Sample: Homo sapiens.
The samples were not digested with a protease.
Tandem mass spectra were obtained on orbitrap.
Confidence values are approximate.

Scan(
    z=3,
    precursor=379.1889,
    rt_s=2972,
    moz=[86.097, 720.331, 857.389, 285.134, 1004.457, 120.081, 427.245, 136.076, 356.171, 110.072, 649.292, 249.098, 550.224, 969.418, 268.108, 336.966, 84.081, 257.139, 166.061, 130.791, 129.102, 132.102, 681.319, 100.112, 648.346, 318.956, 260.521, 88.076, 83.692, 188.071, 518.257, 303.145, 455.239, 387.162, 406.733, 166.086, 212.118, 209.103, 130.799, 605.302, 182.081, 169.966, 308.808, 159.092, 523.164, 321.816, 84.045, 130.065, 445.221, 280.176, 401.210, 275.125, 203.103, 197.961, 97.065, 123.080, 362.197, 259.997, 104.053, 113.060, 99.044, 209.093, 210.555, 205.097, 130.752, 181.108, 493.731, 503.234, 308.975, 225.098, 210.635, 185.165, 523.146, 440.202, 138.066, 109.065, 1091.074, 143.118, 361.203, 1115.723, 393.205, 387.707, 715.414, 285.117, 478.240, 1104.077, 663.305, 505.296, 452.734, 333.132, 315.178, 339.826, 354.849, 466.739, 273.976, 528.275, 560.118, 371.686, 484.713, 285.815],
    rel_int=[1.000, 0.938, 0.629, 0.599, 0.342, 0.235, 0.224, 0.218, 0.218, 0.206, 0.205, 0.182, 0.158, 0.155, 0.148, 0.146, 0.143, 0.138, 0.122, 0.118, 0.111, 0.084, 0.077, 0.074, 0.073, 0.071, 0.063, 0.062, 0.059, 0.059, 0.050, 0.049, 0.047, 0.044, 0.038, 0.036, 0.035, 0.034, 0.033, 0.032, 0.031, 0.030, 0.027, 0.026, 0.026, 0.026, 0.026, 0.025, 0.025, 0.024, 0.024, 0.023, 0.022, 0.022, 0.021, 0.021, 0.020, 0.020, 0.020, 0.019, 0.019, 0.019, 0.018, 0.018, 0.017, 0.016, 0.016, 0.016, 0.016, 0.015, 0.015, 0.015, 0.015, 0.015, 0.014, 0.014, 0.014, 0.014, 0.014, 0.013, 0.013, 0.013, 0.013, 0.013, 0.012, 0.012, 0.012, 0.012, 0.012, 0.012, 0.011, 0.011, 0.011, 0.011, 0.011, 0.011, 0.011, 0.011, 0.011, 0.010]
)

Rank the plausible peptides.
1) FHAVYRDDL: very high

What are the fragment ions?
86.097 imm L/I, 110.072 imm H, 120.081 imm F, 132.102 y1, 136.076 imm Y, 257.139 a2, 285.134 b2, 356.171 b3, 387.162 internal-RDD, 387.707 b6²⁺, 427.245 a4, 445.221 b7²⁺, 455.239 b4, 493.731 b8-H2O²⁺, 518.257 y4, 550.224 internal-YRDD, 663.305 y5-H2O, 681.319 y5, 1004.457 b8

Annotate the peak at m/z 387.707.
m/z 387.707 is assigned as b6²⁺, that is, the first 6 residues (FHAVYR), charge 2+.